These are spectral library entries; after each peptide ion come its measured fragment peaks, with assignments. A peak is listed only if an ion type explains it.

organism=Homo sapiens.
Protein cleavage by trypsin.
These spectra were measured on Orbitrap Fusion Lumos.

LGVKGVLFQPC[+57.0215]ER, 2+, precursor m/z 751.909
'171.112': 6 "b2"
'175.118': 15 "y1"
'228.170': 8 "int(VK)"
'270.181': 6 "b3"
'285.193': 5 "int(GVK)"
'398.276': 10 "b4"
'455.299': 6 "b5"
'544.218': 9 "y4-17"
'554.366': 14 "b6"
'561.245': 29 "y4"
'617.323': 26 "y10(2+)"
'689.303': 19 "y5"
'836.371': 34 "y6"
'949.457': 54 "y7"
'1048.520': 18 "y8"
'1105.545': 100 "y9"
'1233.633': 18 "y10"
Estimated confidence: firm